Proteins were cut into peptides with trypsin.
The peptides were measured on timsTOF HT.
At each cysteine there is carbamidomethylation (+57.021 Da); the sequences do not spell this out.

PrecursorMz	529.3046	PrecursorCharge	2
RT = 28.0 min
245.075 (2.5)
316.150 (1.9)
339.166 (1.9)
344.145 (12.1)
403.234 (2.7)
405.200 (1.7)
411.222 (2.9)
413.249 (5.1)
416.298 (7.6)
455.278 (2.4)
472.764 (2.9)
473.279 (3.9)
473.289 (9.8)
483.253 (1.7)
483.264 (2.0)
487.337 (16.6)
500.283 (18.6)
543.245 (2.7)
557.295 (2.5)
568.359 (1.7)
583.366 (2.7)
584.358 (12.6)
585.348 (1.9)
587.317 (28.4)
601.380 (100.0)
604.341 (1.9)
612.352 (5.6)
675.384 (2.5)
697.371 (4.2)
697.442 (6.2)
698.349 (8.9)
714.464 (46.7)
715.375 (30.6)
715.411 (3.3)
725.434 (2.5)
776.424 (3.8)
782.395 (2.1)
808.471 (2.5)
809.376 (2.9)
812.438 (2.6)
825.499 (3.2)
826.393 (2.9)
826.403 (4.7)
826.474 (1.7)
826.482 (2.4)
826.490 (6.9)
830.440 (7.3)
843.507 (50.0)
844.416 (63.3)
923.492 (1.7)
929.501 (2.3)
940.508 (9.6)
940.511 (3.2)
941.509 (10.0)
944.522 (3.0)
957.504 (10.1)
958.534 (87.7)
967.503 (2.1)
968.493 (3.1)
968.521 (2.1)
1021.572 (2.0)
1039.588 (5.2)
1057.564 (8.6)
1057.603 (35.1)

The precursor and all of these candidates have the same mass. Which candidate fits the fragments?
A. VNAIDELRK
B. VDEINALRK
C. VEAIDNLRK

Candidate B, VDEINALRK. Match counts for b and y ions: 2 for A, 7 for B and 2 for C.

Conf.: confident
Marked peaks:
a3	316.150
b3	344.145
y7-18^2	413.249
y3	416.298
y4	487.337
y5-17	584.358
y5	601.380
y6-17	697.442
y6	714.464
y7-18	825.499
y7-17	826.482
y7	843.507
y8-17	941.509
y8	958.534
precursor	1057.603